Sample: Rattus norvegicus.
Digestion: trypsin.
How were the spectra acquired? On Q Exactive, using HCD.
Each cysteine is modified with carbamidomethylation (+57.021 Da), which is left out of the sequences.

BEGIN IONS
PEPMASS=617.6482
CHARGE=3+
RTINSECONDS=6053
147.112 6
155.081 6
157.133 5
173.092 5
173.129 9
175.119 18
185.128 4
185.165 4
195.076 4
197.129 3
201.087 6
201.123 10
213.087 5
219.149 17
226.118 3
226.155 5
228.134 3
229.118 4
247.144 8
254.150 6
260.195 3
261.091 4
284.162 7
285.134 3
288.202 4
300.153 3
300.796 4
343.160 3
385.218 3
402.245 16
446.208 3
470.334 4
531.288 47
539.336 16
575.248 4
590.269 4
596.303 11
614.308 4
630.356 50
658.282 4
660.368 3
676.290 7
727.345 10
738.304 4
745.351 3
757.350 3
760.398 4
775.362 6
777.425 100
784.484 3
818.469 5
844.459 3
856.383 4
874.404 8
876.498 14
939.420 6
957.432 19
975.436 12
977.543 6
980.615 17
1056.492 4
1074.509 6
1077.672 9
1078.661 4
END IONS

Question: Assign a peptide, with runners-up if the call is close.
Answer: EAVKGEMETVFVENLR
Certainty: 99%

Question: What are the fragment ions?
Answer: [(173.09, "a2"), (173.13, "int. TV-CO"), (175.12, "y1"), (201.09, "b2"), (201.12, "int. TV"), (219.15, "int. VF-CO"), (228.13, "int. NL"), (229.12, "int. VE"), (247.14, "int. VF"), (261.09, "int. EM"), (288.20, "y2"), (300.15, "b3"), (343.16, "int. VEN"), (385.22, "y3-NH3"), (402.25, "y3"), (446.21, "int. KGEM"), (531.29, "y4"), (596.30, "b6-H2O"), (614.31, "b6"), (630.36, "y5"), (727.35, "b7-H2O"), (745.35, "b7"), (760.40, "y6-NH3"), (777.43, "y6"), (856.38, "b8-H2O"), (874.40, "b8"), (876.50, "y7"), (957.43, "b9-H2O"), (975.44, "b9"), (977.54, "y8"), (1056.49, "b10-H2O"), (1074.51, "b10")]

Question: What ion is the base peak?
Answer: The peak at m/z 777.425 is y6: the last 6 residues (FVENLR), charge 1+.